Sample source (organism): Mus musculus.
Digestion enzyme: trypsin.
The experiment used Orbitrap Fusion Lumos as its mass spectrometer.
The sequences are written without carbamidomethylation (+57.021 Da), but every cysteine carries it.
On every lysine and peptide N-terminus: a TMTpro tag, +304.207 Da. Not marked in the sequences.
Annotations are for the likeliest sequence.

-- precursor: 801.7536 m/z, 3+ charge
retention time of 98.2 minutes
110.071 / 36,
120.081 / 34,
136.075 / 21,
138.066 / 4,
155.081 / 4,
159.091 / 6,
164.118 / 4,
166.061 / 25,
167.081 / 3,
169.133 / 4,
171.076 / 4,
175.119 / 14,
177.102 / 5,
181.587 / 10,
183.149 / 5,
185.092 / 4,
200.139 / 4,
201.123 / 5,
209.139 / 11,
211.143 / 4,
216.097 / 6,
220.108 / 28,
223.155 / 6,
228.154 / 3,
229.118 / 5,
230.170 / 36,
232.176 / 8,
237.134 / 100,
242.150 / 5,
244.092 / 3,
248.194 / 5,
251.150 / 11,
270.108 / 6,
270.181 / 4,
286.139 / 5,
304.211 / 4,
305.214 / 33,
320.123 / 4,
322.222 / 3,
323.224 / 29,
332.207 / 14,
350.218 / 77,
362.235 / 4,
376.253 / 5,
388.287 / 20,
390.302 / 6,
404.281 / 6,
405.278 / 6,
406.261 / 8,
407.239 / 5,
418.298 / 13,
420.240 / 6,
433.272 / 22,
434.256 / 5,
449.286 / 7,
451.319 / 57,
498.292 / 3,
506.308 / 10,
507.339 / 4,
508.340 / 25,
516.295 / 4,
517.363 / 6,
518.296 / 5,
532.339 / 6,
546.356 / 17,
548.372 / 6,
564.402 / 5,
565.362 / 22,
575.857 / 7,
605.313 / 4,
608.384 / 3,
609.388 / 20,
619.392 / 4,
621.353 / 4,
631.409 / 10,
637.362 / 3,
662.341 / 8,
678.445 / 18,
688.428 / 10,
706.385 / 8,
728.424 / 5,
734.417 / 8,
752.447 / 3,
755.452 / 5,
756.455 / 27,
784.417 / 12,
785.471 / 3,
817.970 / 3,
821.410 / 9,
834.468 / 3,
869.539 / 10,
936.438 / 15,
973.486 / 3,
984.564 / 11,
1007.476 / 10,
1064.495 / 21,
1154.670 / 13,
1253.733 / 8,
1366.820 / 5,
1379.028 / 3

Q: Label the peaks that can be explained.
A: imm(F) at 120.081 | int N[+0.9840]AG at 244.092 | intact tag at 305.214 | int GFD at 320.123 | a1 at 405.278 | b1 at 433.272 | y1 at 451.319 | b2 at 546.356 | y2 at 565.362 | y3 at 678.445 | b3 at 706.385 | b4 at 821.410 | b5 at 936.438 | b6 at 1007.476 | b7 at 1064.495

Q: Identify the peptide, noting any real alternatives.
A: QLCDN[+0.9840]AGFDATNILNK
Reliability: very high

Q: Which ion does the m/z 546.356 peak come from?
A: The m/z 546.356 peak is b2, meaning the first 2 residues (QL), charge 1+.